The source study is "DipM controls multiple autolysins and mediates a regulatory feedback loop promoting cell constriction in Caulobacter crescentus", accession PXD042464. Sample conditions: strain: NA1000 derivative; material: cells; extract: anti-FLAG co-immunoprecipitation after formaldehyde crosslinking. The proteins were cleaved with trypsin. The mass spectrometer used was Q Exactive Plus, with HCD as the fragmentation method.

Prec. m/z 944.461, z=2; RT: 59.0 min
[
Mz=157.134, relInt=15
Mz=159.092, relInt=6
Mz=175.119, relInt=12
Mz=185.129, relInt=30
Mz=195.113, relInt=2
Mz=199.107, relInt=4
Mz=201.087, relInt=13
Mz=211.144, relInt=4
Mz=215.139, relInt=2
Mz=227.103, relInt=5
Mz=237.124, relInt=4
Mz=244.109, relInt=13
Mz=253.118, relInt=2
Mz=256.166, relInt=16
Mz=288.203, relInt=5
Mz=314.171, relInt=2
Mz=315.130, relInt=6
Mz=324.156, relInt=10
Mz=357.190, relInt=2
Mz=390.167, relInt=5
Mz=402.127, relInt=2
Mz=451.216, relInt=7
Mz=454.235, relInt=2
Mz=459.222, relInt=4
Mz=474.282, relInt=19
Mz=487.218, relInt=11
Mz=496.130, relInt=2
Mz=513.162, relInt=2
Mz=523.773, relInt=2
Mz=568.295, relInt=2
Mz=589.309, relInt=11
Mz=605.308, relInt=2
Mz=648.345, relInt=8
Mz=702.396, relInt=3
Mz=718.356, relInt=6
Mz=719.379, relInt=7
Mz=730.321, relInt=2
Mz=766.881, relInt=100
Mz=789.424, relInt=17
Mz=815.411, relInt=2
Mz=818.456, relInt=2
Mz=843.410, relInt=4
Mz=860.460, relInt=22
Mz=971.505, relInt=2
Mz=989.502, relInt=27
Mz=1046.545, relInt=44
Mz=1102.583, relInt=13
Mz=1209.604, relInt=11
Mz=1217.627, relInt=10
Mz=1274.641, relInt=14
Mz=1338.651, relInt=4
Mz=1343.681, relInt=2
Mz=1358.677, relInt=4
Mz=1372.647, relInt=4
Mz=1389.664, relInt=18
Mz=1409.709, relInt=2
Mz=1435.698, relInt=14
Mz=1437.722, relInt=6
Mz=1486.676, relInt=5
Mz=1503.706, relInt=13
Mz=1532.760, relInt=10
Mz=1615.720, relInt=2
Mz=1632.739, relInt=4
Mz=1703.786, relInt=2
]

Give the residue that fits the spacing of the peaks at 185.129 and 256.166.
The distance between the peaks is 71.037, which fits the residue mass of alanine (A), 71.037.

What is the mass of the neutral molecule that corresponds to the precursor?
1886.907 Da, obtained as 2 × (m/z − 1.00728).

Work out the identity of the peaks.
175.12	y1
288.20	y2
474.28	y3
589.31	y4
702.40	y5
789.42	y6
860.46	y7
989.50	y8
1102.58	y9
1217.63	y10
1274.64	y11
1389.66	y12
1503.71	y13
1632.74	y14
1703.79	y15
185.13	b2
256.17	b3
1372.65	y12-17
1486.68	y13-17
1615.72	y14-17
157.13	a2
201.09	AE internal
314.17	LAE internal
315.13	AEN internal
402.13	NN(+0.98)GD internal
159.09	imm(W)

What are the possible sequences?
1. ALAENN(+0.98)GDIEASIDWLR 99%

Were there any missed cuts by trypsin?
The peptide contains none.

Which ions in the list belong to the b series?
b2 and b3.

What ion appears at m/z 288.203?
Identity of m/z 288.203: y2 - the last 2 residues (LR), charge 1+.